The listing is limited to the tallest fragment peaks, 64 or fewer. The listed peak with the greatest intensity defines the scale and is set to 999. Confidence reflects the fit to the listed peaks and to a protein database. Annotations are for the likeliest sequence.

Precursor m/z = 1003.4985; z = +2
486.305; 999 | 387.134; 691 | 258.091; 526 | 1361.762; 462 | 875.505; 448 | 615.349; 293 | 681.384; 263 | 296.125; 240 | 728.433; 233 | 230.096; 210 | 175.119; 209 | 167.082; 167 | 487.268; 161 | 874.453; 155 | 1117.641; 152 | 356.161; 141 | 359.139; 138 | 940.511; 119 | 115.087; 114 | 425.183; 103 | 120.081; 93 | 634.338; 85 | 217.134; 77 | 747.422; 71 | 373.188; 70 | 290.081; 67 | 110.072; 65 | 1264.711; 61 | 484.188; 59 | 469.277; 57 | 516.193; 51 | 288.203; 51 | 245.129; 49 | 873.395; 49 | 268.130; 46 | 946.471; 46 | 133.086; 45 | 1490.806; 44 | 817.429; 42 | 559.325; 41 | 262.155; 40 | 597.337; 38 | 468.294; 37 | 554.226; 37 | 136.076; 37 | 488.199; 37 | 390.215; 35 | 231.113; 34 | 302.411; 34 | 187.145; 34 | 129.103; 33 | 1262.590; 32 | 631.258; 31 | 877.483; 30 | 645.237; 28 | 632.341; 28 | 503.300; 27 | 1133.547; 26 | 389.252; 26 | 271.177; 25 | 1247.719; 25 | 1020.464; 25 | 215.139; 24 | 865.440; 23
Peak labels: [(175.119, "y1"), (288.203, "y2"), (389.252, "y3"), (486.305, "y4"), (615.349, "y5"), (728.433, "y6"), (875.505, "y7"), (1117.641, "y8"), (559.325, "y8++"), (1264.711, "y9"), (1361.762, "y10"), (681.384, "y10++"), (1490.806, "y11"), (874.453, "y13++"), (356.161, "b3"), (516.193, "b4"), (645.237, "b5"), (271.177, "y2-NH3"), (468.294, "y4-H2O"), (469.277, "y4-NH3"), (597.337, "y5-H2O"), (865.440, "y13-H2O++"), (231.113, "a2"), (488.199, "a4"), (187.145, "TL-CO internal"), (215.139, "TL internal"), (217.134, "FP-CO internal"), (230.096, "PC[Carbamidomethyl]-CO internal"), (245.129, "FP internal"), (258.091, "PC[Carbamidomethyl] internal"), (290.081, "C[Carbamidomethyl]E internal"), (387.134, "PC[Carbamidomethyl]E internal"), (390.215, "FK[GG] internal"), (484.188, "PC[Carbamidomethyl]EP internal"), (487.268, "PFK[GG] internal"), (503.300, "K[GG]FL internal"), (631.258, "PC[Carbamidomethyl]EPF internal"), (632.341, "K[GG]FLE internal"), (634.338, "PFK[GG]F internal"), (747.422, "PFK[GG]FL internal"), (873.395, "PC[Carbamidomethyl]EPFK[GG] internal"), (120.081, "immonium F")]
Assignment: [Gln->pyro-Glu]-QFPC[Carbamidomethyl]EPFK[GG]FLEPTLR (prob. 99%)
PTMs: cyclisation to pyroglutamate on the N-terminus, carbamidomethylation on C4 and a diglycine remnant of ubiquitin on K8; Calculated mass: 2004.9768 Da; Precursor error: +2.8 ppm; Matched intensity: 80%; Bonds covered: 13 of 14; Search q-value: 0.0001; Protein: Aspartate--tRNA ligase, cytoplasmic (DARS1, P14868); Position in protein: 331-345; Taxon: Homo sapiens; Precursor neutral mass: 2004.982 Da

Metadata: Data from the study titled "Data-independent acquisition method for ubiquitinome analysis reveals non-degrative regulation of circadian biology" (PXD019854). Organism: Homo sapiens. The sample: strain: U2OS; material: cells; treatment: MG132 (proteasome inhibitor); dose: 10 µM; time: 4 h; medium: DMEM with 10% fetal bovine serum; extract: diGly (K-ε-GG) antibody enrichment; fraction: pool P2. Proteins were proteolysed with trypsin. Spectra from Q Exactive, fragmentation method HCD.